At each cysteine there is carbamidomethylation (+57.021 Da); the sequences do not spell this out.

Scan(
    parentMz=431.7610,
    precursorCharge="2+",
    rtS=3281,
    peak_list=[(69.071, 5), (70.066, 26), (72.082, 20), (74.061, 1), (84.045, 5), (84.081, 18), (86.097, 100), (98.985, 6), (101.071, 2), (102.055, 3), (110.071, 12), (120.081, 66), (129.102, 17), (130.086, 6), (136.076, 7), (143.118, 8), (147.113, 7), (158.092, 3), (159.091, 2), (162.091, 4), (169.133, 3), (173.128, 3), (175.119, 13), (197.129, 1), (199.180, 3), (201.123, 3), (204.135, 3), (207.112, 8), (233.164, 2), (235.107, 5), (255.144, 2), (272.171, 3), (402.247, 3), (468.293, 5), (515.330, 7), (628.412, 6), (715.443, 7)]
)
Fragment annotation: 175.12: y1 | 402.25: y3 | 515.33: y4 | 628.41: y5 | 715.44: y6 | 235.11: b2 | 158.09: y1-NH3 | 207.11: a2 | 173.13: SL-CO internal | 201.12: SL internal | 72.08: Imm-V | 84.05: Imm-Q-NH3 | 86.10: Imm-L/I | 101.07: Imm-Q | 120.08: Imm-F
Sequences that fit:
#1 FSLLQVR | 99%
Modifications: none
Chemical formula: C40H67N11O10
Theoretical neutral mass: 861.5072 Da
Precursor error: +0.2 ppm
Bonds covered: 5 of 6
Residues the ladder does not order: Q5-V6

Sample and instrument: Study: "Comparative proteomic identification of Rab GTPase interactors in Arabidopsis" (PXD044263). Sample organism: Arabidopsis thaliana. Proteolysis: trypsin. Instrument for these spectra: Q Exactive.